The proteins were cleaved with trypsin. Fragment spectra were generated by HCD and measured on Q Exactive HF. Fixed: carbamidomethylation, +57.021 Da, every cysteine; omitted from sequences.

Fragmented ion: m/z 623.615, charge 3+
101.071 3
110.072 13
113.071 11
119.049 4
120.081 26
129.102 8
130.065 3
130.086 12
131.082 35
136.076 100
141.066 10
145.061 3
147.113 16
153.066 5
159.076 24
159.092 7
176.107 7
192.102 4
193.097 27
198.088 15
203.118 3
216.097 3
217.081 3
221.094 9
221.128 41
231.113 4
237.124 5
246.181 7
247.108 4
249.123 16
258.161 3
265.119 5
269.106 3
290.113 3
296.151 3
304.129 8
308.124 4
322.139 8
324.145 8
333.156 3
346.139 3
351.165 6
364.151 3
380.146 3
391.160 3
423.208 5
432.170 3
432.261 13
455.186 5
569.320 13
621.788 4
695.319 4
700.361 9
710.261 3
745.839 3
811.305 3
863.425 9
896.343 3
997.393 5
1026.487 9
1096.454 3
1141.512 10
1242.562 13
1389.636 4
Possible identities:
* ASGYTFTDYYMHWVK - 99%
Modified residues: none | Elemental formula: C89H117N19O24S | Share of listed intensity explained: 88% | Bonds covered: 13 of 14 | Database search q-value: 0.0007
Peak labels: {"110.072": "imm(H)", "120.081": "imm(F)", "129.102": "y1-H2O", "130.086": "y1-NH3", "131.082": "a2", "136.076": "imm(Y)", "141.066": "b2-H2O", "145.061": "SG internal", "147.113": "y1", "159.076": "b2", "159.092": "imm(W)", "193.097": "GY-CO internal", "198.088": "b3-H2O", "216.097": "b3", "217.081": "TD internal", "221.094": "GY internal", "221.128": "TF-CO internal", "231.113": "TF-H2O internal", "237.124": "YT-CO internal", "246.181": "y2", "247.108": "YT-H2O internal", "249.123": "TF internal", "265.119": "YT internal", "269.106": "MH internal", "290.113": "SGY-H2O internal", "296.151": "HW-CO internal", "304.129": "GYT-H2O internal", "308.124": "SGY internal", "322.139": "GYT internal", "324.145": "HW internal", "346.139": "FTD-H2O internal", "364.151": "FTD internal", "380.146": "TDY internal", "432.170": "YMH internal", "432.261": "y3", "455.186": "MHW internal", "569.320": "y4", "621.788": "y9++", "695.319": "y10++", "700.361": "y5", "745.839": "y11++", "863.425": "y6", "1026.487": "y7", "1141.512": "y8", "1242.562": "y9", "1389.636": "y10"}